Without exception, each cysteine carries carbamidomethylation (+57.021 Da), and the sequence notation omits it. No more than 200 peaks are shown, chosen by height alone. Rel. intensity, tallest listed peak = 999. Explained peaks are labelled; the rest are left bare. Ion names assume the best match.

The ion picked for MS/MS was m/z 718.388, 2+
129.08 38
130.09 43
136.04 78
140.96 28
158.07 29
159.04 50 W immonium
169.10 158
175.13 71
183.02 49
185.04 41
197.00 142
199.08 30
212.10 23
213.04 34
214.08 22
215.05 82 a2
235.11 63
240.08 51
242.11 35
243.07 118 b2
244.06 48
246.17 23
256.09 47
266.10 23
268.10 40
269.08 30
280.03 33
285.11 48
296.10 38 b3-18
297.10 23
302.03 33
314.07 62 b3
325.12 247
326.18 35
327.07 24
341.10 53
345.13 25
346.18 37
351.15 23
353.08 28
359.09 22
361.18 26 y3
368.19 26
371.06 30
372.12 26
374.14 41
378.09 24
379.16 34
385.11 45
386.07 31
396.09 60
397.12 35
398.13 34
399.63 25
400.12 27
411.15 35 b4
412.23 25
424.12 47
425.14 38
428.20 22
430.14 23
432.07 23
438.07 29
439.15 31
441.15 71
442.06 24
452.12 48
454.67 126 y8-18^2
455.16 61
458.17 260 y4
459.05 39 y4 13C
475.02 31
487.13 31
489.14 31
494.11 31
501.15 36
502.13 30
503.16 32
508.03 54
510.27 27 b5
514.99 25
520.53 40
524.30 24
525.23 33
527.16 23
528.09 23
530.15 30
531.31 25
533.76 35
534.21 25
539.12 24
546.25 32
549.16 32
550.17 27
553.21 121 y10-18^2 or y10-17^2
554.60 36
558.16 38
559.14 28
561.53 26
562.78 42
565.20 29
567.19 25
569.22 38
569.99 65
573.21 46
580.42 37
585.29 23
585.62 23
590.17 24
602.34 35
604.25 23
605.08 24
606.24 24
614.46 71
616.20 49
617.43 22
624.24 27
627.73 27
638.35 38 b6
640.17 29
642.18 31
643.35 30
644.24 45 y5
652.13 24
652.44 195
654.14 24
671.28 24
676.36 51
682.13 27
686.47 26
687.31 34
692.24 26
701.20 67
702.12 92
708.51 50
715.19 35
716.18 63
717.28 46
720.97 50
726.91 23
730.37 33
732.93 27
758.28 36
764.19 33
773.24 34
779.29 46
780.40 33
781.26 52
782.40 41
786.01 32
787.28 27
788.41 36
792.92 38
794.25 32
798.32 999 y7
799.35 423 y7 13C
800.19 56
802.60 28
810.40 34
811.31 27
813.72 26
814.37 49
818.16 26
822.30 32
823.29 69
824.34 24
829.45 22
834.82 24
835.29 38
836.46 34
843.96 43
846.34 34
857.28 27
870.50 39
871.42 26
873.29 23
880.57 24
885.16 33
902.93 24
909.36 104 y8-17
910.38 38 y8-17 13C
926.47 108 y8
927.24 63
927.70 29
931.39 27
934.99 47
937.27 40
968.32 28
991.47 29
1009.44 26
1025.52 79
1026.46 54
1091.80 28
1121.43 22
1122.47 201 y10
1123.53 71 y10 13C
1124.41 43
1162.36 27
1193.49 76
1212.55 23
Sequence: LEAPVQPGWPSVR, 0.99
PTMs: none; Cleavages seen: 8 of 12; Protein: Cytochrome c oxidase subunit 2 (Tery_0278, Q119R4); Residues: 278-290; Protein's organism: Trichodesmium erythraeum; Order not fixed by the main ion series: L1-E2, P7-G8, S11-R13

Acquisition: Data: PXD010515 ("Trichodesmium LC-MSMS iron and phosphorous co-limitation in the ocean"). The sample was prepared from Trichodesmium erythraeum IMS101. Sample details: strain: IMS101. Digest: trypsin. Acquisition was done on Orbitrap Fusion. Low-resolution MS/MS; allow 0.5 m/z on fragment masses.